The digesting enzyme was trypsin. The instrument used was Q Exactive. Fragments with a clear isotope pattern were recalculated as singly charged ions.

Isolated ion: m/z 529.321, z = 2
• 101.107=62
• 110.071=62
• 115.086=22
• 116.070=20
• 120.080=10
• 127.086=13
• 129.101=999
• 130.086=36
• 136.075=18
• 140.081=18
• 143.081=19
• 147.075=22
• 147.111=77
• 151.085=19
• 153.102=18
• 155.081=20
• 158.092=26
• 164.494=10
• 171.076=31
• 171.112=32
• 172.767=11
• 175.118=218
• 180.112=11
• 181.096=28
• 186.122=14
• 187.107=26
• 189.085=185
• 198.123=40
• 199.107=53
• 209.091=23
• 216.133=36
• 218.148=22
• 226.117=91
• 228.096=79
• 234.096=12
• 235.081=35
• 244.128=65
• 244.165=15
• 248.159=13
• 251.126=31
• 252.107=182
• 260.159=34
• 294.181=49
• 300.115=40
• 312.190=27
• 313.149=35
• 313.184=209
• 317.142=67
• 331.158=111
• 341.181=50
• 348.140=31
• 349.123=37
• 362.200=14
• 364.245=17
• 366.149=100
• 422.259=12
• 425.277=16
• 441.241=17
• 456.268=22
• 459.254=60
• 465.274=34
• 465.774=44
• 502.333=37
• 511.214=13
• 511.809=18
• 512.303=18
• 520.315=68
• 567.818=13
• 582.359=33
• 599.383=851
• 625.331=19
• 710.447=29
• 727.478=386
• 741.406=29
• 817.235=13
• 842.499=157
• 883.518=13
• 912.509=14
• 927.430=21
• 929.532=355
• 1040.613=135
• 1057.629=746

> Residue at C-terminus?
Arginine (R).

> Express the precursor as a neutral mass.
Neutral mass: 1056.627 Da; formula: (m/z − 1.00728) × 2.

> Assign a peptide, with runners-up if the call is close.
KSDKPTLIR
Conf.: secure

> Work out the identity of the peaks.
- a1, 101.107
- y1-17, 158.092
- y1, 175.118
- b2-18, 198.123
- b2-17, 199.107
- b2, 216.133
- internal PTL-18, 294.181
- internal PTL, 312.190
- b3-18, 313.149
- b3, 331.158
- internal DKP, 341.181
- y6^2, 364.245
- b4-18, 441.241
- y8-18^2, 456.268
- b4, 459.254
- y8^2, 465.274
- y4, 502.333
- precursor-18^2, 520.315
- y5-17, 582.359
- y5, 599.383
- y6-17, 710.447
- y6, 727.478
- y7, 842.499
- b8, 883.518
- y8-17, 912.509
- y8, 929.532
- precursor, 1057.629

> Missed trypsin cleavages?
missed=1; after K1.

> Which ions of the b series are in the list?
b2, b3, b4 and b8.